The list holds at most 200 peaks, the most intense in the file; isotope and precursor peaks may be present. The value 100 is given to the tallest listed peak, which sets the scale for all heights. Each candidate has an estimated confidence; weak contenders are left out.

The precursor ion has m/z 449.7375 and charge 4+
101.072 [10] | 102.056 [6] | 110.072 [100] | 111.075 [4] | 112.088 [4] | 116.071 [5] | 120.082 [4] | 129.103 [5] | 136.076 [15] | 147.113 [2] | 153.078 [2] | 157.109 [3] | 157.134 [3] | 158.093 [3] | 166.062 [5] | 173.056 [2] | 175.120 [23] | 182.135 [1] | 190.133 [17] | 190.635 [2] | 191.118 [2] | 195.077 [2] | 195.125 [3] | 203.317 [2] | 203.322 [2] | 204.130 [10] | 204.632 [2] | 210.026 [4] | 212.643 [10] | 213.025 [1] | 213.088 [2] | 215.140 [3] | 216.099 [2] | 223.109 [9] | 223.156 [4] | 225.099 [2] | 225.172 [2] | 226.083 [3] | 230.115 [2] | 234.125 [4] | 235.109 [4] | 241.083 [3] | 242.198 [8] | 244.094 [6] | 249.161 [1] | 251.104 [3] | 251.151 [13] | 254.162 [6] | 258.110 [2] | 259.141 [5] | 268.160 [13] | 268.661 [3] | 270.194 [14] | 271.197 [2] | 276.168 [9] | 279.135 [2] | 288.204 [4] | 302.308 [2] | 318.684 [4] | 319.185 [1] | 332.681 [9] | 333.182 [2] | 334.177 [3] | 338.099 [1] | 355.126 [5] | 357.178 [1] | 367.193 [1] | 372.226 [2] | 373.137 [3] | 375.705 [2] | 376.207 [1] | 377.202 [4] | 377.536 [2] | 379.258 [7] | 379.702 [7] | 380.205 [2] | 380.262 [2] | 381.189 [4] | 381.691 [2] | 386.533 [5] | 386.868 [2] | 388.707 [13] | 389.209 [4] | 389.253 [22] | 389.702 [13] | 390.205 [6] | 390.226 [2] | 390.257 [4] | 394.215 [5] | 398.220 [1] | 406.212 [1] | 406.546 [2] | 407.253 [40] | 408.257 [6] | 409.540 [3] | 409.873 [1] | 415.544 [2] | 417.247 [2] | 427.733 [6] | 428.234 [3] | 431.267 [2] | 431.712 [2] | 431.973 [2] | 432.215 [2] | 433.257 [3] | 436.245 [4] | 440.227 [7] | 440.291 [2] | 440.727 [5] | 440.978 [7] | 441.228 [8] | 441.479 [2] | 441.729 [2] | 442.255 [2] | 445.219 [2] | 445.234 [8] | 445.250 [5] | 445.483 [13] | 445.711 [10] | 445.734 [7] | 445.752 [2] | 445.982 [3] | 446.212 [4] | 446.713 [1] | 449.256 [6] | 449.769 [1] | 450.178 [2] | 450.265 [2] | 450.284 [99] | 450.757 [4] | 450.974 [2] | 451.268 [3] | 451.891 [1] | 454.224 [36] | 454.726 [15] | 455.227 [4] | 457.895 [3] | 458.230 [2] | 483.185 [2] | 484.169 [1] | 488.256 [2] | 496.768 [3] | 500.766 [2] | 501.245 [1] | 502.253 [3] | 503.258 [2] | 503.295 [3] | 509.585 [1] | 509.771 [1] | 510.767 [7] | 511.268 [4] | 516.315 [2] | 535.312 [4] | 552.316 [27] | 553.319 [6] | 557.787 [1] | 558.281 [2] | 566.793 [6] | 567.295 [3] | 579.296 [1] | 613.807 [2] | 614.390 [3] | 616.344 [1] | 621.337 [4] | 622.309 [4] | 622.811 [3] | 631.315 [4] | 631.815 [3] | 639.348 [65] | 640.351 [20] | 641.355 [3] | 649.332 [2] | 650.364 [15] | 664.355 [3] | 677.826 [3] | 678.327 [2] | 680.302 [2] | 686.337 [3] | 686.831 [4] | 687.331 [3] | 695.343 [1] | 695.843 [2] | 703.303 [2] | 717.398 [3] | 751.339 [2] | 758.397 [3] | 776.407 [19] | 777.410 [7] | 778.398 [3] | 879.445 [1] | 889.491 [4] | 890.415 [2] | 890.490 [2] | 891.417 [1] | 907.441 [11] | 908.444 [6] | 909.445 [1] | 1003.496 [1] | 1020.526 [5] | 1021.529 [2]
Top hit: RIHQENELHSYLTR, very strong
Modifications: none | Theoretical neutral mass: 1794.9125 Da | Matched intensity: 69% | Backbone bonds with an ion: 12 of 13 | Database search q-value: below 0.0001 | Measured neutral mass: 1794.921 Da | Residues the ladder does not order: R1-I2
Peak assignments: 101.072: Q immonium | 102.056: E immonium | 110.072: H immonium | 111.075: H immonium 13C | 112.088: R-17 immonium | 136.076: Y immonium | 157.109: y1-18 | 158.093: y1-17 | 175.120: y1 | 195.125: b3-18(2+) | 204.130: b3(2+) | 204.632: b3(2+) 13C | 215.140: internal LT | 216.099: internal EN-28 | 223.109: internal SY-28 | 223.156: internal IH-28 | 225.099: internal HS | 226.083: internal EN-18 | 230.115: internal QE-28 | 242.198: a2 | 244.094: internal EN | 251.104: internal SY | 251.151: internal IH | 258.110: internal QE | 259.141: y2-17 | 268.160: b4(2+) | 268.661: b4(2+) 13C | 270.194: b2 | 271.197: b2 13C | 276.168: y2 | 332.681: b5(2+) | 333.182: b5(2+) 13C | 355.126: internal ENE-18 | 357.178: internal NEL | 372.226: y3-17 | 373.137: internal ENE | 379.258: a3 | 379.702: y6-18(2+) | 380.205: y6-18(2+) 13C | 380.262: a3 13C | 381.189: b6-17(2+) | 381.691: b6-17(2+) 13C | 386.533: b9(3+) | 386.868: b9(3+) 13C | 388.707: y6(2+) | 389.209: y6(2+) 13C | 389.253: y3 | 389.702: b6(2+) | 390.205: b6(2+) 13C | 390.226: b3-17 | 407.253: b3 | 408.257: b3 13C | 415.544: b10(3+) | 436.245: y7-18(2+) | 445.219: b7-18(2+) | 445.234: precursor-18(4+) | 445.250: y7(2+) | 445.483: precursor-17(4+) | 445.711: b7-17(2+) | 445.734: precursor-17(4+) 13C | 445.982: precursor-17(4+) 13C2 | 454.224: b7(2+) | 454.726: b7(2+) 13C | 455.227: b7(2+) 13C2 | 500.766: y8-18(2+) | 501.245: internal LHSY | 502.253: b8-17(2+) | 509.585: y12(3+) | 509.771: y8(2+) | 510.767: b8(2+) | 511.268: b8(2+) 13C | 535.312: b4 | 552.316: y4 | 553.319: y4 13C | 557.787: y9-18(2+) | 558.281: y9-17(2+) | 566.793: y9(2+) | 567.295: y9(2+) 13C | 579.296: b9(2+) | 613.807: b10-18(2+) | 621.337: y5-18 | 622.309: y10-18(2+) | 622.811: y10-18(2+) 13C | 631.315: y10(2+) | 631.815: y10(2+) 13C | 639.348: y5 | 640.351: y5 13C | 641.355: y5 13C2 | 664.355: b5 | 686.337: y11-18(2+) | 686.831: y11-17(2+) | 687.331: y11-17(2+) 13C | 695.343: y11(2+) | 695.843: y11(2+) 13C | 758.397: y6-18 | 776.407: y6 | 777.410: y6 13C | 778.398: b6 | 879.445: a7 | 889.491: y7 | 890.415: b7-17 | 890.490: y7 13C | 891.417: b7-17 13C | 907.441: b7 | 908.444: b7 13C | 909.445: b7 13C2 | 1003.496: b8-17 | 1020.526: b8 | 1021.529: b8 13C

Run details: Organism of origin: Bos taurus. Pooled oocytes lysed in 8 M urea, reduced, alkylated, trypsin digested, desalted on Oasis HLB; nanoAcquity UPLC with a T3 HSS C18 column and a 155 min gradient; Q Exactive HF, DDA Top20. Recorded for this sample: material: in vitro matured oocytes (pool of 200). The sample was digested using trypsin.